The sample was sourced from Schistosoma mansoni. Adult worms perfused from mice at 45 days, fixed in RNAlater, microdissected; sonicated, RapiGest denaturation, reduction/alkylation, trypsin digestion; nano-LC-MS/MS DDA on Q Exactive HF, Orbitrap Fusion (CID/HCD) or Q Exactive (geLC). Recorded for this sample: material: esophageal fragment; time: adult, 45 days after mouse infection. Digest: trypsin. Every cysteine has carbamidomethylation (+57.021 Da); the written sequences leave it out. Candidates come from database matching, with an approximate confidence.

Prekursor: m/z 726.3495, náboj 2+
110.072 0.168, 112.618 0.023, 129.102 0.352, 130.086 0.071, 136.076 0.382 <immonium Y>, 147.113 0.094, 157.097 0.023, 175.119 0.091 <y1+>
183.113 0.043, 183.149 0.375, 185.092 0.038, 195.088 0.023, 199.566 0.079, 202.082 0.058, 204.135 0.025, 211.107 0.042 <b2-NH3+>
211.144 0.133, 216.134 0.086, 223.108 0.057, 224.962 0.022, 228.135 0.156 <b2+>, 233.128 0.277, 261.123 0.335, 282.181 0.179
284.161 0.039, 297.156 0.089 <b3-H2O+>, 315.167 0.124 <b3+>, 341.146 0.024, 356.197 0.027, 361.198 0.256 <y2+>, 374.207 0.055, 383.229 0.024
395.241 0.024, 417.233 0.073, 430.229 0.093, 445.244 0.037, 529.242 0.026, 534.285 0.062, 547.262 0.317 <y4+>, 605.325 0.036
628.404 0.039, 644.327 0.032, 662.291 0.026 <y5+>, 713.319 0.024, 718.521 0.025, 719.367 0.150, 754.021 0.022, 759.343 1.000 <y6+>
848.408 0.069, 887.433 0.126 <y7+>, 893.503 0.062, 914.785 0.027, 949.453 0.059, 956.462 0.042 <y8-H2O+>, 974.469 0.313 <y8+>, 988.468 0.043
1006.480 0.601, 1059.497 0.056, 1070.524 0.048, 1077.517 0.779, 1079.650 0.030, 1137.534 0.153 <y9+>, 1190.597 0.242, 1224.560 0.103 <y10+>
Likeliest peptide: LNSYSKPDGEWR, probability 0.99
Mods: none | Elemental formula: C64H94N18O21 | Monoisotopic mass: 1450.6841 Da | Precursor mass error: +0.2 ppm | Matched intensity: 38% | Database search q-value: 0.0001 | Source protein: Single-strand binding protein (A0A3Q0KRK1) | Neutral mass: 1450.684 Da | Order taken from the database: L1-N2, G9-E10
Probably mixed in: YPIAGTENASSNVK (2+), giving 147.113 -> y1+; 261.123 -> b2+; 374.207 -> b3+; 445.244 -> b4+; 534.285 -> y5+; 605.325 -> y6+; 719.367 -> y7+; 848.408 -> y8+; 949.453 -> y9+; 1006.480 -> y10+; 1077.517 -> y11+; 1190.597 -> y12+